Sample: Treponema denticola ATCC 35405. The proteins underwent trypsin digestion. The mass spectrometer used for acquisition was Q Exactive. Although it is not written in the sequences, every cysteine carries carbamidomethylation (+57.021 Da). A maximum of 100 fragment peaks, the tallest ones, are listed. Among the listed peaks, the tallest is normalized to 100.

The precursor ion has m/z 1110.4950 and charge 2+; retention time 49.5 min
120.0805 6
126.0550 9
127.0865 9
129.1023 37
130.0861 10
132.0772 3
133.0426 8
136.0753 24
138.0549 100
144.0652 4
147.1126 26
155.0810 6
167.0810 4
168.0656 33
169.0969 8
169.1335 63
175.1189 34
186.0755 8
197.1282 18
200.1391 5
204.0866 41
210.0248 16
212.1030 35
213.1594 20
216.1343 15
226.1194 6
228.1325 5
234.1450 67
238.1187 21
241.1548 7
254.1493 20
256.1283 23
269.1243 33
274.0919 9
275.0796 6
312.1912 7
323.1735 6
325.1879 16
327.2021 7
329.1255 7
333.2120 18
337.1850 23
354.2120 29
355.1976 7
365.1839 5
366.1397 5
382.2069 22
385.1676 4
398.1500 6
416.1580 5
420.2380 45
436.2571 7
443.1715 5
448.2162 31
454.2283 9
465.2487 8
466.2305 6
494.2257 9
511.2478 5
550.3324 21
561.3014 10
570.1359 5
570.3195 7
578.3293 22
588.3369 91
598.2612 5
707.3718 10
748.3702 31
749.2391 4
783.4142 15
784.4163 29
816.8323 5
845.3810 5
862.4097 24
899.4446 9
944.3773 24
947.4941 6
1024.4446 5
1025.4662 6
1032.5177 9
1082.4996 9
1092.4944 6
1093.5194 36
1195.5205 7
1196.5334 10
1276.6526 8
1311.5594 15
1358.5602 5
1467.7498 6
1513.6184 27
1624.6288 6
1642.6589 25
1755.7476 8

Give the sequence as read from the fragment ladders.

The precursor at m/z 1110.4950, charge 2+, has a neutral mass of 2218.975 Da.

Reading the y ions from the C-terminus, with water plus a proton (19.018) as the start:
y1 147.1126: +128.0948 = K
y2 234.1450: +87.0324 = S
y3 333.2120: +99.0670 = V
y4 420.2380: +87.0260 = S
y6 588.3369: +168.0989 = perhaps A + P (order unknown)
y7 748.3702: +160.0333 = C(+57.02)
y8 862.4097: +114.0395 = N
y9 1025.4662: +163.0565 = Y
y10 1082.4996: +57.0334 = G
y11 1196.5334: +114.0338 = N
y12 1311.5594: +115.0260 = D
y14 1513.6184: +202.0590 = perhaps A + M, or D + S (order unknown)
y15 1642.6589: +129.0405 = E
y16 1755.7476: +113.0887 = L/I
MH+ minus the last y ion: 464.24 = an unresolved gap

b series | from N-terminus | start H+ (1.007):
b2 197.1282: +196.1209 = perhaps P + V (order unknown)
b3 254.1493: +57.0211 = G
b5 465.2487: +211.0994 = perhaps N + P (order unknown)
b6 578.3293: +113.0806 = L/I
b7 707.3718: +129.0425 = E
b? 1024.4446: +317.0728 = an unresolved gap
b? 1195.5205: +171.0759 = perhaps G + N (order unknown)

Together the steps give (196.1209 Da)G(211.0994 Da)LE(202.0590 Da)DNGYNC(168.0989 Da)SVSK, with each open stretch written as its mass. Read L as L or I.

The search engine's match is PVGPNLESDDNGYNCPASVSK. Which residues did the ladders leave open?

Gap 196.1209 -> PV (196.121)
Gap 211.0994 -> PN (211.096)
Gap 202.0590 -> SD (202.059)
Gap 168.0989 -> PA (168.090)
Calculated mass 2218.980 Da; observed 2218.975 Da.

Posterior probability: 99%
Peaks accounted for: int(GP-28) 127.0865 | y1-18 129.1023 | y1-17 130.0861 | imm(C(cam)) 133.0426 | imm(Y) 136.0753 | y1 147.1126 | int(GP) 155.0810 | int(PA) 169.0969 | a2 169.1335 | b2 197.1282 | int(NL-28) 200.1391 | int(PN) 212.1030 | y2-18 216.1343 | int(NL) 228.1325 | y2 234.1450 | int(PAS-18) 238.1187 | b3 254.1493 | int(PAS) 256.1283 | int(GPN) 269.1243 | int(NC) 275.0796 | int(PNL) 325.1879 | int(CPA) 329.1255 | y3 333.2120 | int(PASV) 355.1976 | int(GPNL) 382.2069 | int(CPAS) 416.1580 | y4 420.2380 | int(NCPA) 443.1715 | b5-17 448.2162 | int(PNLE) 454.2283 | b5 465.2487 | a6 550.3324 | b6-17 561.3014 | y6-18 570.3195 | b6 578.3293 | y6 588.3369 | b7 707.3718 | y7 748.3702 | y8-17 845.3810 | y8 862.4097 | b10 1024.4446 | y9 1025.4662 | y10 1082.4996 | b12 1195.5205 | y11 1196.5334 | y12 1311.5594 | y14 1513.6184 | y15 1642.6589 | y16 1755.7476